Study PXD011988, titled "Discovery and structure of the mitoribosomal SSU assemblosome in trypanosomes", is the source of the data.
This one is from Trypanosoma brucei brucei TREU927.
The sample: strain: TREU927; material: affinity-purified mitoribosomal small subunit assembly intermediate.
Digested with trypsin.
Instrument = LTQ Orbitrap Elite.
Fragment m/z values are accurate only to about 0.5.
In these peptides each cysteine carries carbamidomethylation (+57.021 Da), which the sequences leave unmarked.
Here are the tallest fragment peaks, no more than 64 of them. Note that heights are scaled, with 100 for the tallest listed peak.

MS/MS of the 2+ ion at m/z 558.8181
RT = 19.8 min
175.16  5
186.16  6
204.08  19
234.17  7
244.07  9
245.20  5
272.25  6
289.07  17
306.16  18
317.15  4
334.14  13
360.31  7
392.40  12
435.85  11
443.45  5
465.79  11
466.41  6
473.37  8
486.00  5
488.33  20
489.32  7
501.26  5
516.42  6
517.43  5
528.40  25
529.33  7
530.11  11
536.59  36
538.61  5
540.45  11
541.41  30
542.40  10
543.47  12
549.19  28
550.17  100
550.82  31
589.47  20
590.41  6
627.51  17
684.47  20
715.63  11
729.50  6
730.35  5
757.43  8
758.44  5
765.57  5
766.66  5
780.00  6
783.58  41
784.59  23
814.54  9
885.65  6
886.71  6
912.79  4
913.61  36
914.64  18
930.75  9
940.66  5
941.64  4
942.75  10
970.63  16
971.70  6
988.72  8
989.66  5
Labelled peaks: {"204.08": "y2+", "360.31": "y4+", "528.40": "y6+", "684.47": "y7+", "783.58": "y8+", "392.40": "y8++", "930.75": "y9+", "465.79": "y9++", "334.14": "b2+", "589.47": "b4+", "757.43": "b6+", "814.54": "b7+", "913.61": "b8+", "970.63": "b9+", "186.16": "y2-H2O+", "765.57": "y8-H2O+", "306.16": "a2+", "729.50": "a6+", "885.65": "a8+", "550.17": "precursor-H2O++", "529.33": "y6+ isotope", "590.41": "b4+ isotope", "784.59": "y8+ isotope", "914.64": "b8+ isotope", "971.70": "b9+ isotope"}
Match: WFVRPAGVGK (0.99)
Elemental formula: C54H81N15O11 | Calculated monoisotopic mass: 1115.6240 Da | Matched intensity: 53% | Cleavages seen: 8 of 9 | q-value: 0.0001 | Organism: Trypanosoma brucei | Precursor neutral mass: 1115.622 Da | Residues the ladder does not order: P5-A6